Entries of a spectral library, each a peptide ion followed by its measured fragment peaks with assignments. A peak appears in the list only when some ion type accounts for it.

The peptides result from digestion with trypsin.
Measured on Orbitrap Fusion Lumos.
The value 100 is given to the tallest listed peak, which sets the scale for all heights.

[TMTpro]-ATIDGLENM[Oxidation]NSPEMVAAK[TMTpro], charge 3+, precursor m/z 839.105
199.11: 4.98 = internal PE-CO,
202.08: 3.77 = internal NS,
227.10: 22.91 = internal PE,
262.08: 9.37 = internal NM[Oxidation],
296.12: 2.67 = internal SPE-H2O,
305.21: 5.15 = tag ion,
314.13: 5.42 = internal SPE,
349.12: 4.56 = internal M[Oxidation]NS,
358.14: 22.03 = internal PEM,
376.25: 13.01 = b1,
451.32: 48.97 = y1,
457.21: 5.73 = internal PEMV,
463.16: 5.18 = internal NM[Oxidation]NS,
477.30: 15.34 = b2,
522.36: 60.79 = y2,
525.30: 7.82 = y7(2+),
528.25: 3.62 = internal PEMVA,
572.37: 4.03 = b3-H2O,
590.38: 20.15 = b3,
593.39: 100.00 = y3,
692.46: 40.72 = y4,
705.41: 40.50 = b4,
762.43: 40.99 = b5,
823.50: 24.34 = y5,
847.52: 13.92 = a6,
857.50: 4.47 = b6-H2O,
875.51: 43.68 = b6,
934.53: 3.18 = y6-H2O,
952.54: 7.03 = y6,
976.56: 4.85 = a7,
986.55: 3.28 = b7-H2O,
1004.56: 43.04 = b7,
1049.60: 49.37 = y7,
1118.60: 20.86 = b8,
1136.63: 4.56 = y8,
1250.67: 3.07 = y9,
1265.63: 8.09 = b9,
1315.68: 3.55 = b10-CH4SO,
1379.68: 6.20 = b10,
1402.71: 3.16 = b11-CH4SO,
1448.70: 3.59 = b11-H2O,
1466.71: 8.79 = b11
Reliability: 0.99

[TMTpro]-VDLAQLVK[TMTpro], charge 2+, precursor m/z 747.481
305.21: 26.74 = tag ion,
313.19: 5.84 = internal LAQ,
376.29: 21.16 = a1,
404.28: 51.06 = b1,
426.27: 1.93 = internal LAQL,
428.21: 4.68 = internal DLAQ,
451.32: 99.01 = y1,
519.31: 100.00 = b2,
550.39: 58.77 = y2,
604.40: 9.89 = a3,
632.39: 52.96 = b3,
663.47: 49.12 = y3,
675.44: 6.32 = a4,
703.43: 68.83 = b4,
738.48: 7.98 = prec-H2O(2+),
738.97: 7.53 = prec-NH3(2+),
773.52: 5.49 = y4-H2O,
774.50: 12.62 = y4-NH3,
791.53: 32.55 = y4,
803.49: 12.10 = a5,
831.49: 87.81 = b5,
862.57: 34.78 = y5,
916.58: 11.25 = a6,
944.57: 81.02 = b6,
975.65: 35.79 = y6,
1015.64: 4.31 = a7,
1043.64: 55.60 = b7,
1073.65: 3.92 = y7-NH3,
1090.68: 33.32 = y7
Reliability: 0.99

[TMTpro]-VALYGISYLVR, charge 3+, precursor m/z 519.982
136.08: 72.30 = immonium Y,
175.12: 14.67 = y1,
274.19: 7.72 = y2,
305.21: 12.29 = tag ion,
387.27: 18.55 = y3,
404.28: 31.89 = b1,
475.32: 83.72 = b2,
550.33: 21.83 = y4,
560.41: 9.12 = a3,
588.40: 100.00 = b3,
637.36: 75.99 = y5,
750.45: 11.39 = y6,
751.46: 16.76 = b4,
807.47: 56.89 = y7,
808.48: 44.22 = b5,
970.53: 13.73 = y8
Reliability: 0.99

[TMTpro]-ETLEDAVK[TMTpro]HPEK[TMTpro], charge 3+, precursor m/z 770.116
305.21: 13.02 = tag ion,
406.26: 3.64 = a1,
407.74: 3.95 = y4(2+),
434.26: 15.59 = b1,
451.32: 25.50 = y1,
535.31: 8.08 = b2,
580.36: 9.22 = y2,
603.41: 3.45 = internal AVK[TMTpro],
623.89: 6.44 = y5(2+),
648.39: 5.53 = b3,
677.42: 100.00 = y3,
708.94: 17.43 = y7(2+),
747.94: 29.77 = b8(2+),
777.43: 6.80 = b4,
796.47: 11.71 = y4-H2O,
814.47: 18.71 = y4,
816.47: 29.24 = b9(2+),
887.52: 3.60 = y10(2+),
892.46: 26.49 = b5,
929.52: 2.84 = b11(2+),
938.05: 6.36 = y11(2+),
963.49: 12.71 = b6,
1062.57: 11.74 = b7,
1246.78: 3.78 = y5,
1494.87: 6.40 = b8
Reliability: 0.99